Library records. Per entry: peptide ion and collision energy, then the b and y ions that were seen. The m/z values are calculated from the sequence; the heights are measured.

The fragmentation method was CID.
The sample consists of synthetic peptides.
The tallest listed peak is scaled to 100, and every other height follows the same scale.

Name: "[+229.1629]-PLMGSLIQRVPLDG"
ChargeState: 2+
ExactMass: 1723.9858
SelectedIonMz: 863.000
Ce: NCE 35
m_z: [401.203,440.307,571.348,613.368,628.369,656.373,662.902,711.429,715.401,767.971,784.431,825.484,828.485,897.515,941.569,1010.599,1069.628,1097.631,1154.653,1285.693,1324.797]
relInt: [1.0,4.0,3.0,12.0,2.0,2.0,9.0,3.0,3.0,6.0,2.0,100.0,5.0,1.0,4.0,1.0,2.0,1.0,5.0,3.0,3.0]
ion: ["y4","b2","b3","b9^2","b4","y6","b10^2","b11^2","b5","b12^2","y7","b13^2","b6","y8","b7","y9","b8","y10","y11","y12","b10"]

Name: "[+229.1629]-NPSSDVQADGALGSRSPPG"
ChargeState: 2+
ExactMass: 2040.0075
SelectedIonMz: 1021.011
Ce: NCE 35
m_z: [344.213,528.298,600.310,615.330,657.331,730.357,770.416,829.425,841.453,842.926,849.408,886.442,898.474,934.969,957.484,983.495,1028.521,1084.538,1143.548,1200.569,1212.597,1271.607,1311.665,1384.691,1426.692,1441.712,1513.724,1600.756,1697.809,1771.877]
relInt: [11.0,2.0,2.0,2.0,7.0,38.0,4.0,8.0,2.0,18.0,3.0,18.0,100.0,2.0,12.0,4.0,2.0,7.0,69.0,2.0,6.0,4.0,29.0,5.0,3.0,1.0,3.0,1.0,20.0,1.0]
ion: ["b1","b3","y6","b4","y7","b5","y8","b6","y9","b15^2","y18^2","b16^2","y10","b17^2","b7","b18^2","b8","y12","b9","b10","y13","b11","y14","b12","y15","b13","y16","y17","y18","b16"]

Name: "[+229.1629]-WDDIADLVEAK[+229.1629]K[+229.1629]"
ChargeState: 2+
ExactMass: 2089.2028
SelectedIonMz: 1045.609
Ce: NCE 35
m_z: [376.276,416.250,531.276,573.387,630.900,646.303,666.419,722.961,733.534,759.387,780.474,804.571,830.425,837.988,857.974,933.613,945.452,1032.682,1058.536,1145.766,1157.604,1260.793,1286.647,1331.830,1357.684,1444.914,1559.941,1674.968,1714.942]
relInt: [8.0,7.0,31.0,13.0,2.0,87.0,5.0,21.0,18.0,18.0,27.0,40.0,16.0,5.0,14.0,32.0,100.0,12.0,15.0,89.0,20.0,21.0,23.0,25.0,7.0,44.0,21.0,7.0,6.0]
ion: ["y1","b1","b2","y6^2","y7^2","b3","y8^2","y9^2","y2","b4","y10^2","y3","b5","y11^2","b11^2","y4","b6","y5","b7","y6","b8","y7","b9","y8","b10","y9","y10","y11","b11"]

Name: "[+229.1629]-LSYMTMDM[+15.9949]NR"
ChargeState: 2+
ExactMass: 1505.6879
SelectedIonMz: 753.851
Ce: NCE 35
m_z: [343.254,430.286,436.197,593.350,682.265,724.390,825.438,956.478,1071.505,1164.448,1218.541,1332.583]
relInt: [22.2,11.1,33.3,22.2,11.1,44.4,11.1,11.1,100.0,22.2,11.1,22.2]
ion: ["b1","b2","y3","b3","y5","b4","b5","b6","b7","y9","b8","b9"]

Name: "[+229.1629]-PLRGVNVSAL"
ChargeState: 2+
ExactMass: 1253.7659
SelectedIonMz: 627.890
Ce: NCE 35
m_z: [203.139,290.171,327.223,376.753,389.239,433.774,440.307,483.308,503.282,526.824,562.343,596.408,653.430,752.498,815.473,866.541,928.557,965.609,1052.641,1123.678]
relInt: [3.0,2.0,2.0,3.0,1.0,41.0,7.0,41.0,2.0,100.0,87.0,11.0,1.0,7.0,4.0,14.0,3.0,18.0,12.0,5.0]
ion: ["y2","y3","b1","b5^2","y4","b6^2","b2","b7^2","y5","b8^2","b9^2","b3","b4","b5","y8","b6","y9","b7","b8","b9"]

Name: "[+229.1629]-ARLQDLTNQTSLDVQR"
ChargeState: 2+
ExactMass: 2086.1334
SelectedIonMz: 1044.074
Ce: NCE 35
m_z: [402.246,457.308,473.751,570.393,698.451,729.399,759.381,785.941,813.478,815.923,818.437,843.455,892.989,893.974,926.562,946.495,957.018,1027.610,1141.653,1161.586,1269.711,1274.670,1389.697,1570.875,1630.839,1685.902,1784.970,1913.029]
relInt: [33.3,3.0,3.0,6.1,9.1,9.1,3.0,6.1,97.0,21.2,9.1,24.2,9.1,18.2,9.1,9.1,24.2,24.2,3.0,6.1,6.1,100.0,6.1,3.0,6.1,54.5,6.1,18.2]
ion: ["y3","b2","y8^2","b3","b4","b11^2","y13^2","b12^2","b5","y14^2","y7","b13^2","b14^2","y15^2","b6","y8","b15^2","b7","b8","y10","b9","y11","y12","b12","y14","b13","b14","b15"]

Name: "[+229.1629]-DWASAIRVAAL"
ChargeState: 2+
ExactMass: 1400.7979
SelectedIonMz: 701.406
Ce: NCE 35
m_z: [274.176,345.197,515.288,529.346,531.276,564.822,600.340,602.314,635.859,642.430,689.346,713.467,760.383,800.499,871.536,873.467,1057.615]
relInt: [1.0,100.0,39.0,7.0,17.0,11.0,33.0,19.0,67.0,6.0,10.0,6.0,31.0,21.0,25.0,19.0,52.0]
ion: ["y3","b1","b7^2","y5","b2","b8^2","b9^2","b3","b10^2","y6","b4","y7","b5","y8","y9","b6","y10"]

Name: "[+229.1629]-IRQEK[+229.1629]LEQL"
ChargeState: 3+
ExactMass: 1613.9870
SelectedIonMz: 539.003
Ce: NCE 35
m_z: [250.181,314.211,343.254,378.732,499.355,557.361,613.903,636.877,678.424,742.453,756.457,859.545]
relInt: [40.0,20.0,20.0,80.0,20.0,40.0,40.0,40.0,100.0,80.0,20.0,40.0]
ion: ["b2^2","b3^2","b1","b4^2","b2","b5^2","b6^2","y8^2","b7^2","b8^2","b4","y5"]

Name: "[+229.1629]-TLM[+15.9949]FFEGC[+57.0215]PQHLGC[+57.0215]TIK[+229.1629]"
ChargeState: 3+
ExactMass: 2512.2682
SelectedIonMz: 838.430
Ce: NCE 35
m_z: [376.276,489.360,529.305,590.407,591.337,641.861,738.406,750.438,797.373,807.460,814.908,853.915,882.426,885.474,920.544,961.976,1014.517,1057.603,1069.507,1071.538,1231.569,1282.714,1456.680]
relInt: [16.7,6.7,16.7,10.0,6.7,26.7,6.7,33.3,30.0,100.0,3.3,13.3,10.0,6.7,36.7,6.7,13.3,13.3,6.7,6.7,23.3,6.7,10.0]
ion: ["y1","y2","y7^2","y3","b3","y9^2","b4","y4","b11^2","y5","y12^2","b12^2","b13^2","b5","y6","y14^2","b6","y7","b16^2","b7","b8","y9","b10"]

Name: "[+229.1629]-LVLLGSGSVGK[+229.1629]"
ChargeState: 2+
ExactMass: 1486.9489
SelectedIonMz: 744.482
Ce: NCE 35
m_z: [343.254,376.276,433.297,442.323,532.366,555.407,619.398,668.491,676.419,725.512,763.451,812.544,820.473,869.566,933.557,956.598,1046.641,1055.666,1112.688,1145.709]
relInt: [36.0,6.0,35.0,65.0,13.0,83.0,12.0,67.0,35.0,24.0,23.0,13.0,100.0,11.0,58.0,11.0,49.0,6.0,5.0,33.0]
ion: ["b1","y1","y2","b2","y3","b3","y4","b4","y5","b5","y6","b6","y7","b7","y8","b8","y9","b9","b10","y10"]